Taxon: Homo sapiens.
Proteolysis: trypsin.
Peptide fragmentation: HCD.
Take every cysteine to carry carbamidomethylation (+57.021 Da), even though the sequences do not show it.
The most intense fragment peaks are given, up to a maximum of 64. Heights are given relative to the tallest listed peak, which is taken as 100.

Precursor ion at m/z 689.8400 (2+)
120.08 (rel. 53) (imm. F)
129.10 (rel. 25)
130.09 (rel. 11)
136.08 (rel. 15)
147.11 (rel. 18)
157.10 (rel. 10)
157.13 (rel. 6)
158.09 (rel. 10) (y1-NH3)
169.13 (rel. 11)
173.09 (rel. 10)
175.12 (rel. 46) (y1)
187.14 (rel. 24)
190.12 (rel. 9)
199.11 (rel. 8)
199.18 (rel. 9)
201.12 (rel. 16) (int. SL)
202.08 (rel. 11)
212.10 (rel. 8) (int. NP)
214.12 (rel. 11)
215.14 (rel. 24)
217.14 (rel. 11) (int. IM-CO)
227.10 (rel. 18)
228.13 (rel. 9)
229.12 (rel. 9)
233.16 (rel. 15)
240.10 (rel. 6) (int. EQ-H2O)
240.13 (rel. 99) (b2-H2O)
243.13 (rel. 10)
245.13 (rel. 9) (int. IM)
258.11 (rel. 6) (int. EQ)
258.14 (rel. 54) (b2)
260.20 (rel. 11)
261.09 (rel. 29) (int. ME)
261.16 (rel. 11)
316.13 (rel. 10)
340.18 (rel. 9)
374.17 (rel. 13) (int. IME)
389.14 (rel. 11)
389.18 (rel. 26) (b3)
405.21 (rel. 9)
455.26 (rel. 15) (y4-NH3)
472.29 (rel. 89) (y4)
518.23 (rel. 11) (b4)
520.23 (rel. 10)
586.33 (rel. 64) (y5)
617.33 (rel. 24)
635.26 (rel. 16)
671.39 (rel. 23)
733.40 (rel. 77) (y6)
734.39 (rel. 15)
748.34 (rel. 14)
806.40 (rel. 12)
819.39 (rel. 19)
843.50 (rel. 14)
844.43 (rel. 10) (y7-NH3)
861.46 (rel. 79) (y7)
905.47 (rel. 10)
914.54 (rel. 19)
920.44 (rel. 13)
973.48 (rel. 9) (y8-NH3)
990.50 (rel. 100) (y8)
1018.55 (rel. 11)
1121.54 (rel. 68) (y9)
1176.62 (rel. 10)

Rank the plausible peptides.
[Carbamyl]-TIMEQFNPSLR
ID confidence: firm, 99%

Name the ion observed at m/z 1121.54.
The ion at m/z 1121.54 is y9, corresponding to the last 9 residues (MEQFNPSLR), charge 1+.

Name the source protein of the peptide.
BAR/IMD domain-containing adapter protein 2 (BAIAP2, Q9UQB8), residues 19 to 29.